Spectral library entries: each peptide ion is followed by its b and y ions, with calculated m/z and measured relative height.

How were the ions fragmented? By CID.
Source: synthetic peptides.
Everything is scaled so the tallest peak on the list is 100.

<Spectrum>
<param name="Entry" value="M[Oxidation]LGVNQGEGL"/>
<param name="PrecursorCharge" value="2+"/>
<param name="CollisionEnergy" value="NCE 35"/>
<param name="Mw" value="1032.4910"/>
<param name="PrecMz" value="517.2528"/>
<msms>
  <ion mz="189.123" intensity="50" ann="y2"/>
  <ion mz="261.127" intensity="23" ann="b2"/>
  <ion mz="318.148" intensity="12" ann="b3"/>
  <ion mz="318.166" intensity="12" ann="y3"/>
  <ion mz="375.187" intensity="48" ann="y4"/>
  <ion mz="417.217" intensity="74" ann="b4"/>
  <ion mz="503.246" intensity="94" ann="y5"/>
  <ion mz="531.260" intensity="45" ann="b5"/>
  <ion mz="617.289" intensity="100" ann="y6"/>
  <ion mz="659.318" intensity="46" ann="b6"/>
  <ion mz="716.340" intensity="15" ann="b7"/>
  <ion mz="716.357" intensity="15" ann="y7"/>
  <ion mz="773.379" intensity="15" ann="y8"/>
  <ion mz="845.382" intensity="95" ann="b8"/>
  <ion mz="886.463" intensity="20" ann="y9"/>
  <ion mz="902.404" intensity="81" ann="b9"/>
</msms>
</Spectrum>

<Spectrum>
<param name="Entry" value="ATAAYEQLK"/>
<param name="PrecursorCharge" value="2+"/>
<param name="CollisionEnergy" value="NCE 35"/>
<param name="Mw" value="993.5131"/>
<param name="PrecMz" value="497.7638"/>
<msms>
  <ion mz="147.113" intensity="5" ann="y1"/>
  <ion mz="173.092" intensity="18" ann="b2"/>
  <ion mz="244.129" intensity="9" ann="b3"/>
  <ion mz="259.153" intensity="1" ann="y4++"/>
  <ion mz="260.197" intensity="10" ann="y2"/>
  <ion mz="315.166" intensity="26" ann="b4"/>
  <ion mz="340.684" intensity="2" ann="y5++"/>
  <ion mz="376.203" intensity="1" ann="y6++"/>
  <ion mz="388.255" intensity="10" ann="y3"/>
  <ion mz="411.721" intensity="30" ann="y7++"/>
  <ion mz="462.245" intensity="13" ann="y8++"/>
  <ion mz="478.230" intensity="17" ann="b5"/>
  <ion mz="517.298" intensity="31" ann="y4"/>
  <ion mz="607.272" intensity="7" ann="b6"/>
  <ion mz="680.361" intensity="84" ann="y5"/>
  <ion mz="735.331" intensity="8" ann="b7"/>
  <ion mz="751.398" intensity="52" ann="y6"/>
  <ion mz="822.436" intensity="100" ann="y7"/>
  <ion mz="848.415" intensity="21" ann="b8"/>
  <ion mz="923.483" intensity="1" ann="y8"/>
</msms>
</Spectrum>

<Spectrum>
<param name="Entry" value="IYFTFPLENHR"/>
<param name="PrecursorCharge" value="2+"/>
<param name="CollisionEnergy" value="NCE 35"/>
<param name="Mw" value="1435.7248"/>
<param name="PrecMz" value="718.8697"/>
<msms>
  <ion mz="277.155" intensity="5" ann="b2"/>
  <ion mz="312.178" intensity="1" ann="y2"/>
  <ion mz="383.204" intensity="3" ann="y6++"/>
  <ion mz="424.223" intensity="4" ann="b3"/>
  <ion mz="426.221" intensity="4" ann="y3"/>
  <ion mz="456.738" intensity="6" ann="y7++"/>
  <ion mz="507.262" intensity="14" ann="y8++"/>
  <ion mz="525.271" intensity="6" ann="b4"/>
  <ion mz="555.263" intensity="5" ann="y4"/>
  <ion mz="580.796" intensity="33" ann="y9++"/>
  <ion mz="631.814" intensity="2" ann="b10++"/>
  <ion mz="662.328" intensity="13" ann="y10++"/>
  <ion mz="668.347" intensity="10" ann="y5"/>
  <ion mz="672.339" intensity="11" ann="b5"/>
  <ion mz="765.400" intensity="100" ann="y6"/>
  <ion mz="769.392" intensity="1" ann="b6"/>
  <ion mz="882.476" intensity="11" ann="b7"/>
  <ion mz="912.469" intensity="25" ann="y7"/>
  <ion mz="1011.519" intensity="2" ann="b8"/>
  <ion mz="1013.516" intensity="19" ann="y8"/>
  <ion mz="1125.562" intensity="1" ann="b9"/>
  <ion mz="1160.585" intensity="12" ann="y9"/>
  <ion mz="1262.620" intensity="2" ann="b10"/>
  <ion mz="1323.648" intensity="1" ann="y10"/>
</msms>
</Spectrum>

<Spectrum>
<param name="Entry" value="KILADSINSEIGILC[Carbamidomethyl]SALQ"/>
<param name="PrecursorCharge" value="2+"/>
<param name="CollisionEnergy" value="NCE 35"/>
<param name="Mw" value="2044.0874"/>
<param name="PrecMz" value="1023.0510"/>
<msms>
  <ion mz="331.198" intensity="1" ann="y3"/>
  <ion mz="355.270" intensity="3" ann="b3"/>
  <ion mz="418.230" intensity="2" ann="y4"/>
  <ion mz="426.307" intensity="4" ann="b4"/>
  <ion mz="536.288" intensity="1" ann="b10++"/>
  <ion mz="541.334" intensity="9" ann="b5"/>
  <ion mz="578.260" intensity="8" ann="y5"/>
  <ion mz="592.830" intensity="1" ann="b11++"/>
  <ion mz="621.340" intensity="1" ann="b12++"/>
  <ion mz="628.366" intensity="5" ann="b6"/>
  <ion mz="677.882" intensity="3" ann="b13++"/>
  <ion mz="691.344" intensity="20" ann="y6"/>
  <ion mz="734.424" intensity="5" ann="b14++"/>
  <ion mz="741.451" intensity="19" ann="b7"/>
  <ion mz="804.428" intensity="3" ann="y7"/>
  <ion mz="814.440" intensity="10" ann="b15++"/>
  <ion mz="855.493" intensity="18" ann="b8"/>
  <ion mz="857.956" intensity="11" ann="b16++"/>
  <ion mz="861.450" intensity="15" ann="y8"/>
  <ion mz="893.474" intensity="40" ann="b17++"/>
  <ion mz="942.525" intensity="12" ann="b9"/>
  <ion mz="950.016" intensity="59" ann="b18++"/>
  <ion mz="974.534" intensity="16" ann="y9"/>
  <ion mz="1071.568" intensity="28" ann="b10"/>
  <ion mz="1103.577" intensity="5" ann="y10"/>
  <ion mz="1184.652" intensity="82" ann="b11"/>
  <ion mz="1190.609" intensity="7" ann="y11"/>
  <ion mz="1241.674" intensity="12" ann="b12"/>
  <ion mz="1304.651" intensity="9" ann="y12"/>
  <ion mz="1354.758" intensity="100" ann="b13"/>
  <ion mz="1417.736" intensity="2" ann="y13"/>
  <ion mz="1467.842" intensity="40" ann="b14"/>
  <ion mz="1504.768" intensity="3" ann="y14"/>
  <ion mz="1619.795" intensity="2" ann="y15"/>
  <ion mz="1627.872" intensity="13" ann="b15"/>
  <ion mz="1690.832" intensity="5" ann="y16"/>
  <ion mz="1714.904" intensity="4" ann="b16"/>
  <ion mz="1785.942" intensity="5" ann="b17"/>
  <ion mz="1803.916" intensity="3" ann="y17"/>
  <ion mz="1899.026" intensity="1" ann="b18"/>
</msms>
</Spectrum>

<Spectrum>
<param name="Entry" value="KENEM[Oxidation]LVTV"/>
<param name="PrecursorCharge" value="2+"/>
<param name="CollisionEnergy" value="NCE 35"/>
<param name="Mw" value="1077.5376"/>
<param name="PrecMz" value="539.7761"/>
<msms>
  <ion mz="219.134" intensity="54" ann="y2"/>
  <ion mz="251.119" intensity="1" ann="b4++"/>
  <ion mz="258.145" intensity="1" ann="b2"/>
  <ion mz="318.202" intensity="3" ann="y3"/>
  <ion mz="372.188" intensity="1" ann="b3"/>
  <ion mz="381.179" intensity="2" ann="b6++"/>
  <ion mz="430.713" intensity="13" ann="b7++"/>
  <ion mz="431.286" intensity="13" ann="y4"/>
  <ion mz="481.237" intensity="65" ann="b8++"/>
  <ion mz="501.230" intensity="2" ann="b4"/>
  <ion mz="578.322" intensity="1" ann="y5"/>
  <ion mz="648.266" intensity="3" ann="b5"/>
  <ion mz="707.364" intensity="1" ann="y6"/>
  <ion mz="761.350" intensity="8" ann="b6"/>
  <ion mz="821.407" intensity="1" ann="y7"/>
  <ion mz="860.418" intensity="100" ann="b7"/>
  <ion mz="950.450" intensity="1" ann="y8"/>
  <ion mz="961.466" intensity="13" ann="b8"/>
</msms>
</Spectrum>

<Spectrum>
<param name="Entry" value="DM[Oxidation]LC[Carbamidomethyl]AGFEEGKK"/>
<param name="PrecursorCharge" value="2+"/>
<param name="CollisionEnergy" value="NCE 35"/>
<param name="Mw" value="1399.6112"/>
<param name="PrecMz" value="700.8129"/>
<msms>
  <ion mz="263.070" intensity="24" ann="b2"/>
  <ion mz="275.208" intensity="3" ann="y2"/>
  <ion mz="332.229" intensity="10" ann="y3"/>
  <ion mz="369.195" intensity="2" ann="y6++"/>
  <ion mz="376.154" intensity="15" ann="b3"/>
  <ion mz="433.224" intensity="2" ann="y8++"/>
  <ion mz="461.272" intensity="17" ann="y4"/>
  <ion mz="513.240" intensity="13" ann="y9++"/>
  <ion mz="536.184" intensity="17" ann="b4"/>
  <ion mz="569.782" intensity="33" ann="y10++"/>
  <ion mz="590.314" intensity="19" ann="y5"/>
  <ion mz="607.221" intensity="14" ann="b5"/>
  <ion mz="643.299" intensity="100" ann="y11++"/>
  <ion mz="664.243" intensity="22" ann="b6"/>
  <ion mz="737.383" intensity="14" ann="y6"/>
  <ion mz="794.404" intensity="71" ann="y7"/>
  <ion mz="811.311" intensity="7" ann="b7"/>
  <ion mz="865.441" intensity="69" ann="y8"/>
  <ion mz="940.354" intensity="8" ann="b8"/>
  <ion mz="1025.472" intensity="66" ann="y9"/>
  <ion mz="1069.396" intensity="6" ann="b9"/>
  <ion mz="1126.418" intensity="2" ann="b10"/>
  <ion mz="1138.556" intensity="39" ann="y10"/>
  <ion mz="1254.513" intensity="6" ann="b11"/>
  <ion mz="1285.592" intensity="1" ann="y11"/>
</msms>
</Spectrum>

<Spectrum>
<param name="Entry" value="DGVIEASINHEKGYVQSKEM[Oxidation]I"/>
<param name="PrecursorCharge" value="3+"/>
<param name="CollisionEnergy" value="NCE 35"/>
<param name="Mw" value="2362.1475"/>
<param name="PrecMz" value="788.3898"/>
<msms>
  <ion mz="272.124" intensity="12" ann="b3"/>
  <ion mz="279.137" intensity="1" ann="y2"/>
  <ion mz="312.157" intensity="1" ann="y5++"/>
  <ion mz="376.186" intensity="1" ann="y6++"/>
  <ion mz="385.208" intensity="4" ann="b4"/>
  <ion mz="408.180" intensity="1" ann="y3"/>
  <ion mz="425.721" intensity="1" ann="y7++"/>
  <ion mz="507.252" intensity="1" ann="y8++"/>
  <ion mz="514.251" intensity="3" ann="b5"/>
  <ion mz="536.275" intensity="3" ann="y4"/>
  <ion mz="583.278" intensity="1" ann="b11++"/>
  <ion mz="585.288" intensity="3" ann="b6"/>
  <ion mz="599.810" intensity="4" ann="y10++"/>
  <ion mz="623.307" intensity="9" ann="y5"/>
  <ion mz="647.325" intensity="1" ann="b12++"/>
  <ion mz="664.332" intensity="3" ann="y11++"/>
  <ion mz="672.320" intensity="2" ann="b7"/>
  <ion mz="675.836" intensity="3" ann="b13++"/>
  <ion mz="732.861" intensity="3" ann="y12++"/>
  <ion mz="751.365" intensity="22" ann="y6"/>
  <ion mz="757.368" intensity="8" ann="b14++"/>
  <ion mz="789.883" intensity="1" ann="y13++"/>
  <ion mz="806.902" intensity="5" ann="b15++"/>
  <ion mz="850.434" intensity="11" ann="y7"/>
  <ion mz="870.931" intensity="4" ann="b16++"/>
  <ion mz="889.941" intensity="39" ann="y15++"/>
  <ion mz="899.447" intensity="2" ann="b9"/>
  <ion mz="914.447" intensity="2" ann="b17++"/>
  <ion mz="925.459" intensity="66" ann="y16++"/>
  <ion mz="978.495" intensity="6" ann="b18++"/>
  <ion mz="989.981" intensity="100" ann="y17++"/>
  <ion mz="1013.497" intensity="3" ann="y8"/>
  <ion mz="1036.506" intensity="3" ann="b10"/>
  <ion mz="1043.016" intensity="2" ann="b19++"/>
  <ion mz="1046.523" intensity="94" ann="y18++"/>
  <ion mz="1070.519" intensity="9" ann="y9"/>
  <ion mz="1096.057" intensity="1" ann="y19++"/>
  <ion mz="1116.534" intensity="1" ann="b20++"/>
  <ion mz="1124.568" intensity="1" ann="y20++"/>
  <ion mz="1165.548" intensity="3" ann="b11"/>
  <ion mz="1198.614" intensity="2" ann="y10"/>
  <ion mz="1293.643" intensity="1" ann="b12"/>
  <ion mz="1327.656" intensity="1" ann="y11"/>
  <ion mz="1350.665" intensity="1" ann="b13"/>
  <ion mz="1464.715" intensity="1" ann="y12"/>
  <ion mz="1513.728" intensity="1" ann="b14"/>
  <ion mz="1578.758" intensity="1" ann="y13"/>
  <ion mz="1612.797" intensity="1" ann="b15"/>
</msms>
</Spectrum>

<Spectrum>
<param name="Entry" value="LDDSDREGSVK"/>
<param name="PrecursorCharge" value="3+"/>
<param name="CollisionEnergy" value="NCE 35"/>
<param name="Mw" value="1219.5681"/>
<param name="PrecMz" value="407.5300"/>
<msms>
  <ion mz="147.113" intensity="1" ann="y1"/>
  <ion mz="167.110" intensity="1" ann="y3++"/>
  <ion mz="195.621" intensity="1" ann="y4++"/>
  <ion mz="229.118" intensity="12" ann="b2"/>
  <ion mz="246.181" intensity="1" ann="y2"/>
  <ion mz="260.142" intensity="1" ann="y5++"/>
  <ion mz="333.213" intensity="1" ann="y3"/>
  <ion mz="338.193" intensity="3" ann="y6++"/>
  <ion mz="344.145" intensity="2" ann="b3"/>
  <ion mz="351.656" intensity="1" ann="b6++"/>
  <ion mz="390.235" intensity="1" ann="y4"/>
  <ion mz="395.706" intensity="3" ann="y7++"/>
  <ion mz="416.178" intensity="1" ann="b7++"/>
  <ion mz="431.177" intensity="1" ann="b4"/>
  <ion mz="439.222" intensity="10" ann="y8++"/>
  <ion mz="488.204" intensity="2" ann="b9++"/>
  <ion mz="496.736" intensity="100" ann="y9++"/>
  <ion mz="519.277" intensity="1" ann="y5"/>
  <ion mz="546.204" intensity="5" ann="b5"/>
  <ion mz="554.249" intensity="57" ann="y10++"/>
  <ion mz="675.378" intensity="1" ann="y6"/>
  <ion mz="702.305" intensity="1" ann="b6"/>
  <ion mz="975.401" intensity="1" ann="b9"/>
</msms>
</Spectrum>

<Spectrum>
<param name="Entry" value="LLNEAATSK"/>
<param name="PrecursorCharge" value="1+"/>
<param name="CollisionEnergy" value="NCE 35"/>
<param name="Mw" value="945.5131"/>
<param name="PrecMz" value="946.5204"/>
<msms>
  <ion mz="335.193" intensity="31" ann="y3"/>
  <ion mz="341.218" intensity="8" ann="b3"/>
  <ion mz="406.230" intensity="72" ann="y4"/>
  <ion mz="470.261" intensity="24" ann="b4"/>
  <ion mz="477.267" intensity="82" ann="y5"/>
  <ion mz="541.298" intensity="32" ann="b5"/>
  <ion mz="606.309" intensity="32" ann="y6"/>
  <ion mz="612.335" intensity="41" ann="b6"/>
  <ion mz="713.383" intensity="45" ann="b7"/>
  <ion mz="720.352" intensity="100" ann="y7"/>
  <ion mz="800.415" intensity="43" ann="b8"/>
  <ion mz="833.436" intensity="13" ann="y8"/>
</msms>
</Spectrum>

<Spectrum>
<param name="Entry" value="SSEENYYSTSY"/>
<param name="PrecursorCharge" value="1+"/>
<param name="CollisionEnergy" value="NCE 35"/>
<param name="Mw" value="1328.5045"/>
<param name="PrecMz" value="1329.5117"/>
<msms>
  <ion mz="370.161" intensity="1" ann="y3"/>
  <ion mz="433.157" intensity="3" ann="b4"/>
  <ion mz="457.193" intensity="4" ann="y4"/>
  <ion mz="547.199" intensity="5" ann="b5"/>
  <ion mz="620.256" intensity="18" ann="y5"/>
  <ion mz="710.263" intensity="43" ann="b6"/>
  <ion mz="783.320" intensity="21" ann="y6"/>
  <ion mz="873.326" intensity="100" ann="b7"/>
  <ion mz="897.362" intensity="16" ann="y7"/>
  <ion mz="960.358" intensity="51" ann="b8"/>
  <ion mz="1026.405" intensity="53" ann="y8"/>
  <ion mz="1061.406" intensity="71" ann="b9"/>
  <ion mz="1148.438" intensity="88" ann="b10"/>
  <ion mz="1155.448" intensity="7" ann="y9"/>
  <ion mz="1242.480" intensity="1" ann="y10"/>
</msms>
</Spectrum>

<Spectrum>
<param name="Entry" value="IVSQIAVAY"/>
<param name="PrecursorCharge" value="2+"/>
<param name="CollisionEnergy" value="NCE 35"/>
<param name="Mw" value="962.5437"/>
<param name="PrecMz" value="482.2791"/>
<msms>
  <ion mz="182.081" intensity="52" ann="y1"/>
  <ion mz="213.160" intensity="2" ann="b2"/>
  <ion mz="253.118" intensity="58" ann="y2"/>
  <ion mz="300.192" intensity="1" ann="b3"/>
  <ion mz="352.187" intensity="26" ann="y3"/>
  <ion mz="423.224" intensity="28" ann="y4"/>
  <ion mz="428.250" intensity="5" ann="b4"/>
  <ion mz="536.308" intensity="7" ann="y5"/>
  <ion mz="541.334" intensity="33" ann="b5"/>
  <ion mz="612.372" intensity="41" ann="b6"/>
  <ion mz="664.366" intensity="1" ann="y6"/>
  <ion mz="711.440" intensity="100" ann="b7"/>
  <ion mz="751.398" intensity="2" ann="y7"/>
  <ion mz="782.477" intensity="66" ann="b8"/>
  <ion mz="850.467" intensity="1" ann="y8"/>
</msms>
</Spectrum>